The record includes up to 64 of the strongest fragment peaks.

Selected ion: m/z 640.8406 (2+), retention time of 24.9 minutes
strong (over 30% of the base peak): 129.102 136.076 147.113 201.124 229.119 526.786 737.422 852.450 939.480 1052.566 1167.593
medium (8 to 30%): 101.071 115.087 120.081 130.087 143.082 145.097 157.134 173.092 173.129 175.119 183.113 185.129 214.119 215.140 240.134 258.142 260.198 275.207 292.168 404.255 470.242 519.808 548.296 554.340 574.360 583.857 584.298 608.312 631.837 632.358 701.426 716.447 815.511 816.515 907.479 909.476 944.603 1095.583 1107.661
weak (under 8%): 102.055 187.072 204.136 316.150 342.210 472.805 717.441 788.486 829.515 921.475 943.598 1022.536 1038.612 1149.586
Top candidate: LDLSDYGIEKK [tentative] / LDLSDYGLEKK [tentative]
I/L variants: identical fragment masses.
Observed mass: 1279.667 Da
Fragment ions (top candidate): {"102.055": "imm E", "129.102": "y1-H2O", "130.087": "y1-NH3", "136.076": "imm Y", "147.113": "y1", "201.124": "a2", "229.119": "b2", "275.207": "y2", "316.150": "int DLS", "404.255": "y3", "470.242": "y8++", "526.786": "y9++", "574.360": "y5", "584.298": "y10++", "631.837": "prec-H2O++", "737.422": "y6", "852.450": "y7", "921.475": "y8-H2O", "939.480": "y8", "1052.566": "y9", "1149.586": "y10-H2O", "1167.593": "y10"}

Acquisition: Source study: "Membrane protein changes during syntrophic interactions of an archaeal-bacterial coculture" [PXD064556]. Species in the dataset: Nitratidesulfovibrio vulgaris str. Hildenborough and Methanococcus maripaludis S2. Sample details: treatment: monoculture; material: whole cells; medium: CCMA medium, anaerobic, 37 °C; time: stationary phase. The enzyme used for digestion was trypsin. MS/MS on Orbitrap Exploris 480, fragmentation by HCD.